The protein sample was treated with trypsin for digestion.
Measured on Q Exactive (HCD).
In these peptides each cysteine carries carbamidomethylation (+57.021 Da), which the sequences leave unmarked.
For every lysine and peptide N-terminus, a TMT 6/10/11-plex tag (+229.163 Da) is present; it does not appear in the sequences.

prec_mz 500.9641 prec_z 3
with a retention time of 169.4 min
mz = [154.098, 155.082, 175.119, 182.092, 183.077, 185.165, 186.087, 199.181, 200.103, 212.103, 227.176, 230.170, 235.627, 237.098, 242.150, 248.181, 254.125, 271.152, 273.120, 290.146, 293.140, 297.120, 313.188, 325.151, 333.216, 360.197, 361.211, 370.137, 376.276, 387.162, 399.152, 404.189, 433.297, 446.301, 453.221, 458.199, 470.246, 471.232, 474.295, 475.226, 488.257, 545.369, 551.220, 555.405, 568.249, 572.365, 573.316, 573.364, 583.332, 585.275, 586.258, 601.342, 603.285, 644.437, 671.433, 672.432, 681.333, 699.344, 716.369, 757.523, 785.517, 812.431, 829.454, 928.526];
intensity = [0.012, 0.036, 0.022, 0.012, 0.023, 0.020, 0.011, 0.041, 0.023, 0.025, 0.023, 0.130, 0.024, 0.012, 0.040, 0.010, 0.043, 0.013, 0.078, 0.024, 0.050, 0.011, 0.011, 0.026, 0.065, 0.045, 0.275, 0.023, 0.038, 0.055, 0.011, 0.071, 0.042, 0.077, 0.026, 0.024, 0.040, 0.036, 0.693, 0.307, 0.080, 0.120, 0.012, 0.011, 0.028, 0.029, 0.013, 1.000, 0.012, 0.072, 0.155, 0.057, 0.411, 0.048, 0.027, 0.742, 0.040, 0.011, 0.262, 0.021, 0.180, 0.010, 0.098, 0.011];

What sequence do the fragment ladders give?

A precursor at m/z 500.9641 with charge 3+ means a neutral mass of 1499.870 Da.

y-ion ladder, read starting at the C-terminus, from H2O plus a proton (19.018):
y2 290.146: +271.128 = possibly D + R
y3 404.189: +114.043 = N
y4 475.226: +71.037 = A
y5 603.285: +128.059 = Q
y6 716.369: +113.084 = L/I
y7 829.454: +113.085 = L/I
y8 928.526: +99.072 = V
Delta mass, final y ion to intact peptide (MH+): 572.35 = a gap, left open

b series, read from the N-terminus, starting from a proton (1.007):
b1 361.211: +360.204 = M with the terminal +229.16
b2 474.295: +113.084 = L/I
b3 573.364: +99.069 = V
b4 672.432: +99.068 = V
b5 785.517: +113.085 = L/I

From these steps alone: MLVVLLQAN{271.128}. L is written for L/I.

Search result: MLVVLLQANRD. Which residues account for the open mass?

271.128 Da is RD, whose residues add up to 271.128.
The whole peptide comes to 1499.870 Da, against 1499.870 measured.

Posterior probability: 99%
What each peak is: y2 at 290.146, y3 at 404.189, y4 at 475.226, y5 at 603.285, y6 at 716.369, y7 at 829.454, y8 at 928.526, b1 at 361.211, b2 at 474.295, b3 at 573.364, b4 at 672.432, b5 at 785.517, y2-NH3 at 273.120, y3-NH3 at 387.162, y4-NH3 at 458.199, y5-H2O at 585.275, y5-NH3 at 586.258, y5-H2O++ at 293.140, y6-NH3 at 699.344, y7-NH3 at 812.431, a1 at 333.216, a2 at 446.301, a3 at 545.369, a4 at 644.437, a5 at 757.523, internal AN at 186.087, internal LL-CO at 199.181, internal QA at 200.103, internal LL at 227.176, internal LQ at 242.150, internal NR at 271.152, internal LQA at 313.188, internal QANR at 470.246, whole tag at 230.170